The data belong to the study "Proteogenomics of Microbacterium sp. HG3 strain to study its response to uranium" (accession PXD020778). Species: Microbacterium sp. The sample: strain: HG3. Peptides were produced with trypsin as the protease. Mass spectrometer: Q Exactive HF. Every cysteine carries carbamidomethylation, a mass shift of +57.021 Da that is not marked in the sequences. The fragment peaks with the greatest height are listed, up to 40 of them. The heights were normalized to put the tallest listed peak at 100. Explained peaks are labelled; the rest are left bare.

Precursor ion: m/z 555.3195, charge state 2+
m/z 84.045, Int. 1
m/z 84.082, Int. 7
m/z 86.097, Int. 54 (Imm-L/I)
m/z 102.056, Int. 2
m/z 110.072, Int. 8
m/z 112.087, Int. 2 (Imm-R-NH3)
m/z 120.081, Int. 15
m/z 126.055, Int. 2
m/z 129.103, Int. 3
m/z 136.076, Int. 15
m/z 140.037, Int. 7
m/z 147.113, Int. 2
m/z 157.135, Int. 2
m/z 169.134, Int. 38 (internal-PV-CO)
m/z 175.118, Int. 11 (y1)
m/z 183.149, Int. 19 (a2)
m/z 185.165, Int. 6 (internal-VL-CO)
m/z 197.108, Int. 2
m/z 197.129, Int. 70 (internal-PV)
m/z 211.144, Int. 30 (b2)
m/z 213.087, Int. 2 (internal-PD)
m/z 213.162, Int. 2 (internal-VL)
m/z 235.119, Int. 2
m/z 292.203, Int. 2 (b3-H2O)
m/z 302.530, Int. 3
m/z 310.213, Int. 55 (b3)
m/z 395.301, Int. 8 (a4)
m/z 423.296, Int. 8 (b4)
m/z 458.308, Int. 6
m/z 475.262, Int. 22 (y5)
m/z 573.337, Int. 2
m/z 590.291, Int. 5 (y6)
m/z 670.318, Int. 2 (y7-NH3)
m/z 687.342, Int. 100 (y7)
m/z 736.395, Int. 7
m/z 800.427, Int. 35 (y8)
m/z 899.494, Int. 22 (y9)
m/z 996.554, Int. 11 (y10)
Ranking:
1. IPVLPDAAASR	99%
Monoisotopic mass: 1108.6241 Da
Matched intensity: 85%
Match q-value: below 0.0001